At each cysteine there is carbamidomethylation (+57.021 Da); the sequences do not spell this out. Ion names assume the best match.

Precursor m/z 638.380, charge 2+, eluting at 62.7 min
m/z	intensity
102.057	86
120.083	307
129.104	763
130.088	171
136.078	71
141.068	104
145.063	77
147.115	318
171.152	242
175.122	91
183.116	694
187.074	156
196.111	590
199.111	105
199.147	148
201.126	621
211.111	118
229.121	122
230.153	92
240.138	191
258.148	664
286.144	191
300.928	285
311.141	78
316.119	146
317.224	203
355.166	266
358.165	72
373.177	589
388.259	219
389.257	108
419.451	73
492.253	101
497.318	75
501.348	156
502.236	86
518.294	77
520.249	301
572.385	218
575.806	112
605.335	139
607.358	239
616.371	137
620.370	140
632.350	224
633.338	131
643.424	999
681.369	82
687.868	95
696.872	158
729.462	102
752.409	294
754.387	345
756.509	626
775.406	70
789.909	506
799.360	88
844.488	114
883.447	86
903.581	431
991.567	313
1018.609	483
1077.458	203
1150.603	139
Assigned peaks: a1 = 102.057, imm F = 120.083, y1-H2O = 129.104, y1-NH3 = 130.088, y1 = 147.115, a2 = 230.153, b2-H2O = 240.138, b2 = 258.148, y3 = 317.224, b3-H2O = 355.166, b3 = 373.177, y4 = 388.259, a4 = 492.253, y5 = 501.348, b4-H2O = 502.236, b4 = 520.249, y6 = 572.385, a5 = 605.335, b5 = 633.338, y7 = 643.424, y8 = 756.509, b7 = 775.406, y9 = 903.581, y10 = 1018.609
Top candidate: (fo)-TKDFIAALAGLK
Probability: 40%
Other contenders: TK(fo)DFIAALAGLK (prob. 40%); T(fo)KDFIAALAGLK (prob. 10%)
Same sequence; the site is what is uncertain.
Protein match: Large ribosomal subunit protein uL4 (rplD, A0A1D2KCZ3)
Species: Brochothrix thermosphacta

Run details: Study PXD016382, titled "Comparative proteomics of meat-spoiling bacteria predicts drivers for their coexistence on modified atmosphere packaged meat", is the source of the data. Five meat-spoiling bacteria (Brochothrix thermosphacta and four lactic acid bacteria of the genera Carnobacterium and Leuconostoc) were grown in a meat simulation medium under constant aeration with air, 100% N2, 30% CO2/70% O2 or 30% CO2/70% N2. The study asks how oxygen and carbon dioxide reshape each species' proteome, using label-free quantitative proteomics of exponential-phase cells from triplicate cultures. Recorded for this sample: material: bacterial cells; medium: meat simulation medium; time: exponential growth phase. Proteolytic enzyme: trypsin. Acquired on Q Exactive HF-X with HCD.